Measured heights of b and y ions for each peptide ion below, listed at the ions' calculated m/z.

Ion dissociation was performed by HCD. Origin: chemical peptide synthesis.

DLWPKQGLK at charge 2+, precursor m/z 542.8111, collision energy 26
147.11	0.10 = y1+
229.12	0.12 = b2+
260.20	0.01 = y2+
317.22	0.03 = y3+
335.72	0.03 = y6++
413.22	0.01 = b7++
415.20	0.12 = b3+
428.76	0.58 = y7++
445.28	0.04 = y4+
485.30	0.13 = y8++
573.37	0.03 = y5+
670.42	1.00 = y6+
825.43	0.02 = b7+
856.50	0.16 = y7+
938.51	0.03 = b8+

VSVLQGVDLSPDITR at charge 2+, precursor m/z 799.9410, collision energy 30
175.12	0.12 = y1+
187.11	0.15 = b2+
276.17	0.08 = y2+
286.18	0.27 = b3+
389.25	0.13 = y3+
399.26	0.14 = b4+
584.34	0.03 = b6+
600.81	0.07 = y11++
601.33	0.34 = y5+
657.36	0.08 = y12++
688.36	0.36 = y6+
801.45	0.29 = y7+
916.47	0.63 = y8+
1015.54	0.22 = y9+
1072.56	1.00 = y10+
1200.62	0.28 = y11+
1313.71	0.14 = y12+

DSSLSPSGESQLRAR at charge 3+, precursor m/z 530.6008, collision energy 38
175.12	0.15 = y1+
203.07	0.09 = b2+
246.16	0.06 = y2+
290.10	0.06 = b3+
365.72	0.14 = y6++
402.26	0.01 = y3+
403.18	0.01 = b4+
430.24	0.02 = y7++
458.75	0.11 = y8++
490.21	0.01 = b5+
502.27	0.27 = y9++
515.34	0.01 = y4+
550.79	1.00 = y10++
594.31	0.83 = y11++
650.85	0.17 = y12++
694.37	0.20 = y13++
730.43	0.04 = y6+
859.47	0.01 = y7+
916.50	0.03 = y8+
1003.53	0.05 = y9+
1100.58	0.02 = y10+

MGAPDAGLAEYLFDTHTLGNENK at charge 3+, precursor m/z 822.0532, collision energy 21
147.11	0.01 = y1+
189.07	0.05 = b2+
260.11	0.11 = b3+
261.16	1.00 = y2+
357.16	0.01 = b4+
472.19	0.01 = b5+
507.25	0.01 = y9++
543.22	0.01 = b6+
561.26	0.01 = y5+
638.30	0.01 = y11++
694.84	0.01 = y12++
713.33	0.01 = b8+
775.39	0.01 = y7+
776.38	0.01 = y13++
784.37	0.01 = b9+
840.90	0.02 = y14++
876.42	0.03 = y15++
932.96	0.01 = y16++
961.47	0.05 = y17++
996.99	0.02 = y18++
1013.50	0.01 = y9+
1054.50	0.07 = y19++
1076.47	0.01 = b11+
1103.03	0.25 = y20++
1138.55	0.01 = y21++
1167.06	0.04 = y22++

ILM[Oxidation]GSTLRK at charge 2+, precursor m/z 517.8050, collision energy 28
147.11	0.07 = y1+
227.18	0.40 = b2+
303.21	0.03 = y2+
374.21	0.10 = b3+
404.72	0.96 = y7++
416.30	0.03 = y3+
431.23	0.01 = b4+
444.75	0.03 = b8++
461.26	0.93 = y8++
517.35	0.26 = y4+
604.38	0.10 = y5+
661.40	0.71 = y6+
808.43	1.00 = y7+
888.50	0.03 = b8+
921.52	0.14 = y8+

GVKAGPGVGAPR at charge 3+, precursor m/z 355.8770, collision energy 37
136.59	0.04 = y2++
157.10	0.04 = b2+
172.11	0.02 = y3++
175.12	0.21 = y1+
250.15	0.01 = y5++
255.66	0.01 = b6++
272.17	0.28 = y2+
285.19	0.01 = b3+
327.19	0.01 = y7++
343.21	0.07 = y3+
356.23	0.04 = b4+
400.23	1.00 = y4+
413.25	0.12 = b5+
446.26	0.01 = b11++
455.27	0.01 = y10++
499.30	0.06 = y5+
510.30	0.02 = b6+
556.32	0.11 = y6+
567.32	0.06 = b7+
653.37	0.02 = y7+
710.39	0.03 = y8+
781.43	0.03 = y9+

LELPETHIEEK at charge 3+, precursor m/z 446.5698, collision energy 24
147.11	0.04 = y1+
243.13	0.51 = b2+
276.16	0.05 = y2+
328.17	0.01 = y5++
356.22	0.05 = b3+
378.70	0.05 = y6++
405.20	0.01 = y3+
410.71	0.01 = b7++
443.22	0.02 = y7++
491.75	1.00 = y8++
518.28	0.03 = y4+
531.78	0.01 = b9++
548.29	0.93 = y9++
582.31	0.01 = b5+
596.30	0.01 = b10++
612.81	0.17 = y10++
655.34	0.01 = y5+
756.39	0.03 = y6+
820.42	0.02 = b7+
885.43	0.03 = y7+
982.48	0.05 = y8+

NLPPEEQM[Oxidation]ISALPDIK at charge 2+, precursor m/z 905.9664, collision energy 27
147.11	0.02 = y1+
228.13	0.04 = b2+
260.20	0.08 = y2+
325.19	0.05 = b3+
375.22	0.01 = y3+
422.24	0.01 = b4+
472.28	0.12 = y4+
585.36	0.01 = y5+
656.40	0.01 = y6+
680.33	0.01 = b6+
695.35	0.01 = y12++
743.43	0.02 = y7+
743.88	0.02 = y13++
792.40	1.00 = y14++
808.38	0.01 = b7+
848.94	0.01 = y15++
856.51	0.01 = y8+
955.42	0.01 = b8+
1003.55	0.01 = y9+
1068.50	0.01 = b9+
1131.61	0.01 = y10+
1226.57	0.01 = b11+
1260.65	0.01 = y11+
1339.66	0.01 = b12+
1389.69	0.01 = y12+
1486.75	0.03 = y13+
1583.80	0.03 = y14+

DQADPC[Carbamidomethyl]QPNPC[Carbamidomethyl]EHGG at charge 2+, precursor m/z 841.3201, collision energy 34
133.06	0.28 = y2+
244.09	0.82 = b2+
270.12	0.20 = y3+
315.13	0.21 = b3+
399.16	0.07 = y4+
430.16	0.15 = b4+
527.21	0.02 = b5+
559.19	0.06 = y5+
626.75	0.29 = y11++
656.25	0.80 = y6+
687.24	0.04 = b6+
770.29	0.10 = y7+
815.30	0.07 = b7+
867.34	1.00 = y8+
995.40	0.03 = y9+
1155.43	0.07 = y10+
1252.48	0.44 = y11+
1367.51	0.04 = y12+

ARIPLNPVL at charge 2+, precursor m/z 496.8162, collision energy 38
132.10	0.02 = y1+
219.64	0.03 = b4++
228.15	0.03 = b2+
231.17	0.01 = y2+
276.19	0.01 = b5++
328.22	0.03 = y3+
333.21	0.04 = b6++
341.23	0.10 = b3+
381.73	0.03 = b7++
438.28	0.01 = b4+
551.37	0.17 = b5+
665.41	1.00 = b6+
762.46	0.01 = b7+
861.53	0.01 = b8+

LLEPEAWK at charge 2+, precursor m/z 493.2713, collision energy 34
147.11	0.33 = y1+
227.18	0.61 = b2+
315.67	0.07 = y5++
333.19	0.27 = y2+
356.22	0.05 = b3+
404.23	0.26 = y3+
533.27	0.09 = y4+
582.31	0.04 = b5+
630.32	1.00 = y5+
759.37	0.47 = y6+
872.45	0.23 = y7+